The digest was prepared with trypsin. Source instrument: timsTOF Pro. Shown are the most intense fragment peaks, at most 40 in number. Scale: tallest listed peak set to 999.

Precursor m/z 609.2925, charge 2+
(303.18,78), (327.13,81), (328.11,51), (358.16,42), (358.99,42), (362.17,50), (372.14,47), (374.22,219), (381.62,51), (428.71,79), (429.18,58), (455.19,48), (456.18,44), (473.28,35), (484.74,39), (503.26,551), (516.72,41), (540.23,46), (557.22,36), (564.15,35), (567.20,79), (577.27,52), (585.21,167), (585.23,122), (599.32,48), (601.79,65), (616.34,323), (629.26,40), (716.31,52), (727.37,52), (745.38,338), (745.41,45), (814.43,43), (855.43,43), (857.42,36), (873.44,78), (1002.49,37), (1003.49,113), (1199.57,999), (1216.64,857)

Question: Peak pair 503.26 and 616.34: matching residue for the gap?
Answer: Difference 113.08, in line with leucine or isoleucine (L/I) (residue mass 113.08).

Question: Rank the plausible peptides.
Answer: QSEQEIEAQR (99%)

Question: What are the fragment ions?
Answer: 303.18 y2, 327.13 b3-H2O, 328.11 b3-NH3, 374.22 y3, 428.71 y7-NH3²⁺, 455.19 b4-H2O, 456.18 b4-NH3, 503.26 y4, 585.21 b5-NH3, 599.32 y5-NH3, 616.34 y5, 727.37 y6-H2O, 745.38 y6, 855.43 y7-H2O, 873.44 y7, 1002.49 y8

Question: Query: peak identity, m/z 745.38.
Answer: Assignment for m/z 745.38: y6, i.e. the last 6 residues (EIEAQR), charge 1+.

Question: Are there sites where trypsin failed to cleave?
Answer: No.

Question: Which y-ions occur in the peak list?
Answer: y2, y3, y4, y5, y6, y7 and y8.